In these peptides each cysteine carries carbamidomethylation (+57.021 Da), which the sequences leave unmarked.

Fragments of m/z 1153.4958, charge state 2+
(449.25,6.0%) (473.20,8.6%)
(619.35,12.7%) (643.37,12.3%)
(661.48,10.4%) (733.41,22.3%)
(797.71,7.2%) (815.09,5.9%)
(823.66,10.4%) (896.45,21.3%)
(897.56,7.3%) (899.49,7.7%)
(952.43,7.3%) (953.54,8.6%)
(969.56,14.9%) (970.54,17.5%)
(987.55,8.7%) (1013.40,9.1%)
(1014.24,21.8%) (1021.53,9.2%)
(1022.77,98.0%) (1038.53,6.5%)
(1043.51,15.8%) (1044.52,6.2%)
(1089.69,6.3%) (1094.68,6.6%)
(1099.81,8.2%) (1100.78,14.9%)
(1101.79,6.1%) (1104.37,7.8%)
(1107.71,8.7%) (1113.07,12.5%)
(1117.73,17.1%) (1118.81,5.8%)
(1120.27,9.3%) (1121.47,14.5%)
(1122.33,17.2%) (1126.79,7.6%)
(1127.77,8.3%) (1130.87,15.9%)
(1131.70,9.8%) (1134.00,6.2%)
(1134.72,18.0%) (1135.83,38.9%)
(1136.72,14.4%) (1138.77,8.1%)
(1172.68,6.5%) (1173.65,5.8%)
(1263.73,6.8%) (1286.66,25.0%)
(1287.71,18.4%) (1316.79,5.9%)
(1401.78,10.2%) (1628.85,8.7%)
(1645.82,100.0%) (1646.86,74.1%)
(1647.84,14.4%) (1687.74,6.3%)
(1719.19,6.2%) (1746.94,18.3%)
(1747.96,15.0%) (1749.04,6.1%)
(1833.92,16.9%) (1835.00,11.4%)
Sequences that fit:
- M[+15.9949]DPLSTPFDNEFYNGLCNR	0.98
Mods: oxidation on M1
Chemical formula: C99H144N26O34S2
Precursor error: -0.4 ppm
Matched intensity: 57%
Precursor neutral mass: 2304.977 Da
Specificity: one end was not made by the enzyme
Residues whose order the peaks leave open: M1-D2, P3-L4, P7-F8, G15-L16, C17-R19
Identified fragments: 449.25 [y(3)], 473.20 [b(4)], 619.35 [y(5)], 643.37 [b(6)-18], 661.48 [b(6)], 733.41 [y(6)], 823.66 [y(13)(2+)], 896.45 [y(7)], 897.56 [y(7) M+1], 1022.77 [y(17)(2+)], 1043.51 [y(8)], 1044.52 [y(8) M+1], 1172.68 [y(9)], 1173.65 [y(9) M+1], 1263.73 [b(11)], 1286.66 [y(10)], 1287.71 [y(10) M+1], 1401.78 [y(11)], 1628.85 [y(13)-17], 1645.82 [y(13)], 1646.86 [y(13) M+1], 1687.74 [b(14)], 1746.94 [y(14)], 1747.96 [y(14) M+1], 1833.92 [y(15)], 1835.00 [y(15) M+1]

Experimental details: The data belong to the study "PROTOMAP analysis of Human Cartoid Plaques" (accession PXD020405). The biological source of the sample is Homo sapiens. Conditions of this sample: material: carotid atherosclerotic plaque tissue; clinical group: carotid atherosclerosis; method: SDS-PAGE in-gel tryptic digest, label-free LC-MS/MS; fraction: gel band 1. Cleavage enzyme: trypsin. The fragments were produced by CID. Expect fragment mass errors of up to 0.5 m/z.